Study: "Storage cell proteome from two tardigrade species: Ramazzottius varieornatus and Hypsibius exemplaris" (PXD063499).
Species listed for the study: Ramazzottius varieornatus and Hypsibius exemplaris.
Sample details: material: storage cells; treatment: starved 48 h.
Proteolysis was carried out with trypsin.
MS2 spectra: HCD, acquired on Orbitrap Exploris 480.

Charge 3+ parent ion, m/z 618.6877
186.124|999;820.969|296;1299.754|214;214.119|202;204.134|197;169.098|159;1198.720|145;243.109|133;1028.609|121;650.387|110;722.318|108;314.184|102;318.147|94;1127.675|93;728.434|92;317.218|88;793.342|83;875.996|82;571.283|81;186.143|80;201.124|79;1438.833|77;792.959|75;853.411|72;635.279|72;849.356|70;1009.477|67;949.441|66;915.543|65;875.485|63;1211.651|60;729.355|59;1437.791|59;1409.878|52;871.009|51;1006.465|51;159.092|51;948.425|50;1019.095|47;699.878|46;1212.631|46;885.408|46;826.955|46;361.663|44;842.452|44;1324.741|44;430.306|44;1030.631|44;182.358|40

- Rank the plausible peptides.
  NVGGAGVTAVIVRDDLLGK (confidence 0.99)

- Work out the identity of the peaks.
  186.124 [a2], 820.969 [y17²⁺], 1299.754 [y12], 214.119 [b2], 204.134 [y2], 1198.720 [y11], 243.109 [internal-GGAG], 1028.609 [y9], 650.387 [y12²⁺], 1127.675 [y10], 728.434 [y14²⁺], 317.218 [y3], 201.124 [internal-VT], 1438.833 [y14-NH3], 915.543 [y8], 430.306 [y4]

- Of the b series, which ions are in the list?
  b2.

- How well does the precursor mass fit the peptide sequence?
  The error is +2.3 ppm, given a calculated m/z of 618.6863.